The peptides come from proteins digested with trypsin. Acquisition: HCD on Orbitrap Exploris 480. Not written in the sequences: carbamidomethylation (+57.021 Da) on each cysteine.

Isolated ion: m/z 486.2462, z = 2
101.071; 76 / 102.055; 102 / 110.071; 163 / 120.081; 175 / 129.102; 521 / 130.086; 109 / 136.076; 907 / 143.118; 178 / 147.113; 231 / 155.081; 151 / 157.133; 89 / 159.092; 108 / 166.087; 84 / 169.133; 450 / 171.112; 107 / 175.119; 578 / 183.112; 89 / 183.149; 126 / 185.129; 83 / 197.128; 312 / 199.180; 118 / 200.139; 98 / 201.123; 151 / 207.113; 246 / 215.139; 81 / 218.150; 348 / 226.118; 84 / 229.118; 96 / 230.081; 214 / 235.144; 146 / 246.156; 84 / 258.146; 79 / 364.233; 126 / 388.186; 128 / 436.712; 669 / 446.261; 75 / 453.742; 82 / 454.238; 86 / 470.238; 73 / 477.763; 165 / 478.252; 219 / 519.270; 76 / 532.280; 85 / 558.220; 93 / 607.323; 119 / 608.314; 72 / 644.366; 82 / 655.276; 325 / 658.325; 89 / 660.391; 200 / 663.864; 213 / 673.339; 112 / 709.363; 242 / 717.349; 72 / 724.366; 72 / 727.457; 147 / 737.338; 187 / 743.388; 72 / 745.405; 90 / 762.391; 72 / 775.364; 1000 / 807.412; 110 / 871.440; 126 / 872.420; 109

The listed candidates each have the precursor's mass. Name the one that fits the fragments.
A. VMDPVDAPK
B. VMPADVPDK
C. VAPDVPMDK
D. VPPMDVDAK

D - VPPMDVDAK. b and y ions matched: 3 for A, 3 for B, 4 for C and 7 for D.

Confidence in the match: 0.99
What each peak is:
775.364 → y7
436.712 → y8^2
129.102 → y1-H2O
169.133 → a2
218.150 → y2
655.276 → int. PPMDVD
197.128 → b2
147.113 → y1
201.123 → y2-NH3
388.186 → y7^2
872.420 → y8
130.086 → y1-NH3
200.139 → y2-H2O
558.220 → int. PMDVD